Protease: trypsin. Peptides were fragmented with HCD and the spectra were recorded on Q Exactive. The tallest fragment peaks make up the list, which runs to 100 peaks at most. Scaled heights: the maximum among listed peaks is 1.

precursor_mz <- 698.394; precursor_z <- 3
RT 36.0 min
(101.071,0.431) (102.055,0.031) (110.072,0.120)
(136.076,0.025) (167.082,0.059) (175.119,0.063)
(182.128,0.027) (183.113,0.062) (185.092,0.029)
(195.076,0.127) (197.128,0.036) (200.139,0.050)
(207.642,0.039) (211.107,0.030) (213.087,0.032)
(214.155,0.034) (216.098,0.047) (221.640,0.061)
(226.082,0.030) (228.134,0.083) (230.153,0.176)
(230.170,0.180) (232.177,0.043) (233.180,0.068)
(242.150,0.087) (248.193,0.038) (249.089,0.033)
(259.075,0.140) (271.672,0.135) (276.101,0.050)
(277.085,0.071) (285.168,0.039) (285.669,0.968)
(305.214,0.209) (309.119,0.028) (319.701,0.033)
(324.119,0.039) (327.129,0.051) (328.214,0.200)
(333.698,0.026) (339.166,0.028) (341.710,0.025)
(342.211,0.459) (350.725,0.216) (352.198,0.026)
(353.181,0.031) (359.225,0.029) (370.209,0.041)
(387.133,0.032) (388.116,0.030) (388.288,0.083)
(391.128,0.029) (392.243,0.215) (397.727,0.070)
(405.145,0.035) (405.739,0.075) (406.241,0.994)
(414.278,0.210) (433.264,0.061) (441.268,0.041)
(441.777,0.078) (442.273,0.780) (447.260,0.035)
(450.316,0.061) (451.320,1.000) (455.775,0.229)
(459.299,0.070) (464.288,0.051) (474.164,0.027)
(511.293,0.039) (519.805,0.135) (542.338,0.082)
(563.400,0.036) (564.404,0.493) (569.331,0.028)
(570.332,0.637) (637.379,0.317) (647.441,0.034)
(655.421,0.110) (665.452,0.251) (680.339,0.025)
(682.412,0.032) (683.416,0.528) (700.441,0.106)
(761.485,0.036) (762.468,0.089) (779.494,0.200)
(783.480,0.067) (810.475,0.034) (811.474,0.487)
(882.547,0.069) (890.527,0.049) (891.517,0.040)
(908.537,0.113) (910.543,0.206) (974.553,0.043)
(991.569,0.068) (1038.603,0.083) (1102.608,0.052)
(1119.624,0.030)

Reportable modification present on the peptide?
Yes, the peptide is modified: a TMTpro tag on the N-terminus, oxidation on M7 and a TMTpro tag on K12.

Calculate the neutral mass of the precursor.
Multiplying (m/z − 1.00728) by 3 gives a neutral mass of 2092.160 Da.

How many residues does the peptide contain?
It has 12 residues.

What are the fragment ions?
451.320 → y1
406.241 → b4^2+
285.669 → b2^2+
442.273 → b1
570.332 → b2
683.416 → b3
564.404 → y2
811.474 → b4
342.211 → b3^2+
101.071 → immonium Q
665.452 → y3
455.775 → b5^2+
414.278 → a1
305.214 → whole tag
910.543 → b5
779.494 → y4
259.075 → int. M(ox)E-H2O
519.805 → b6^2+
110.072 → immonium H
908.537 → y5
655.421 → a3
762.468 → y4-NH3
242.150 → int. QL
228.134 → int. QV
1038.603 → b6
542.338 → a2
277.085 → int. M(ox)E
397.727 → b4-NH3^2+
882.547 → a5
991.569 → y6-CH4SO
783.480 → a4
221.640 → b1^2+
200.139 → int. QV-CO
276.101 → int. QM(ox)
890.527 → y5-H2O
216.098 → int. NT
370.209 → int. QLQ
891.517 → y5-NH3
511.293 → b6-NH3^2+
761.485 → y4-H2O
447.260 → b5-NH3^2+
405.145 → int. QM(ox)E
214.155 → int. QL-CO
647.441 → y3-H2O
249.089 → int. M(ox)E-CO
387.133 → int. QM(ox)E-H2O
102.055 → immonium E
391.128 → int. M(ox)EN
333.698 → b3-NH3^2+

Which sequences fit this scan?
(tmtpro)-HQLQVQM(ox)ENTLK(tmtpro)
Assignment confidence: 99%
Alternatives: none in contention

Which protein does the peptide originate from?
Early endosome antigen 1 (EEA1, Q15075), residues 899 to 910.